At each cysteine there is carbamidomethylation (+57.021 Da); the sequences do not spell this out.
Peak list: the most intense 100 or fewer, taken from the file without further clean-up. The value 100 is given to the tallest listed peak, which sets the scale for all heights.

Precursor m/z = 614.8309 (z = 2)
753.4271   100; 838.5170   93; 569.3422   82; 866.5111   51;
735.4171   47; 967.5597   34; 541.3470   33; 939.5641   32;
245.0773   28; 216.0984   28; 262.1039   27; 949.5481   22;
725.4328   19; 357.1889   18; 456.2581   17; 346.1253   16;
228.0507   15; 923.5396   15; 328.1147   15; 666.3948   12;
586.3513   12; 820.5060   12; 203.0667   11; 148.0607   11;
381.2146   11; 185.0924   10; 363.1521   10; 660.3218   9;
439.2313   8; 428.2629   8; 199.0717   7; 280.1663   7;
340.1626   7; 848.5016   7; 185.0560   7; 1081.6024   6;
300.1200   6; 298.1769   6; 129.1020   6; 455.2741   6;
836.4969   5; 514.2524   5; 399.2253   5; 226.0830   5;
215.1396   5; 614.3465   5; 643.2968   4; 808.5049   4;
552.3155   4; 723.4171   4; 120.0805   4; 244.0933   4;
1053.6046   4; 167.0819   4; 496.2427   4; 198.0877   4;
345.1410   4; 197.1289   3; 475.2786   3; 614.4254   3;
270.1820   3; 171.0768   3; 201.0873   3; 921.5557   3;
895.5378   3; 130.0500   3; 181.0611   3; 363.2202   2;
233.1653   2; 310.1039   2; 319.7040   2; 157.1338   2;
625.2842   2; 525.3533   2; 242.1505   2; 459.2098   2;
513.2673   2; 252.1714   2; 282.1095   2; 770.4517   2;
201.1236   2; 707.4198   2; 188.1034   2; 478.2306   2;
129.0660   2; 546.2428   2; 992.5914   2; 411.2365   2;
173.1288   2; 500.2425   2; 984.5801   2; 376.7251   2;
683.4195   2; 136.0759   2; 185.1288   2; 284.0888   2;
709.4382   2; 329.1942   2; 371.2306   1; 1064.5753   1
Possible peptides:
1. AERVLPSITNE - secure
Theoretical neutral mass: 1227.6459 Da
Backbone bonds with an ion: 9 of 10
From protein: Mitochondrial prohibitin complex protein 1 (phb-1, Q9BKU4)
Taxon: Caenorhabditis elegans
Termini: one end was not made by the enzyme
Order not fixed by the main ion series: A1-E2
Marked peaks:
m/z 130.05: y1-H2O
m/z 148.06: y1
m/z 167.08: int. PS-H2O
m/z 173.13: int. SI-CO
m/z 185.09: int. PS
m/z 188.10: int. TN-CO
m/z 197.13: int. IT-H2O
m/z 198.09: int. TN-H2O
m/z 201.09: b2
m/z 201.12: int. SI
m/z 215.14: int. IT
m/z 216.10: int. TN
m/z 244.09: y2-H2O
m/z 245.08: y2-NH3
m/z 262.10: y2
m/z 280.17: int. LPS-H2O
m/z 298.18: int. LPS
m/z 329.19: a3
m/z 340.16: b3-NH3
m/z 345.14: y3-H2O
m/z 346.13: y3-NH3
m/z 357.19: b3
m/z 363.15: y3
m/z 399.23: int. PSIT
m/z 428.26: a4
m/z 439.23: b4-NH3
m/z 456.26: b4
m/z 459.21: y4-NH3
m/z 475.28: b9-H2O 2+
m/z 513.27: int. PSITN
m/z 541.35: a5
m/z 546.24: y5-NH3
m/z 552.32: b5-NH3
m/z 569.34: b5
m/z 643.30: y6-NH3
m/z 660.32: y6
m/z 666.39: b6
m/z 725.43: a7
m/z 735.42: b7-H2O
m/z 753.43: b7
m/z 838.52: a8
m/z 848.50: b8-H2O
m/z 866.51: b8
m/z 939.56: a9
m/z 949.55: b9-H2O
m/z 967.56: b9
m/z 1053.60: a10
m/z 1064.58: b10-NH3
m/z 1081.60: b10

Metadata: Sample: Caenorhabditis elegans. Recorded for this sample: strain: syp-4::ha(ie29); gfp::cosa-1(meIs8); genotype: HA-tagged SYP-4, GFP-tagged COSA-1; material: meiotic nuclei from germline; time: young adult (48 hours after L1); medium: peptone-enriched nematode growth medium with E. coli OP50; treatment: bait: anti-HA antibody (SYP-4::HA); extract: anti-HA immunoprecipitation, in-gel digestion. Protein digestion was performed with chymotrypsin.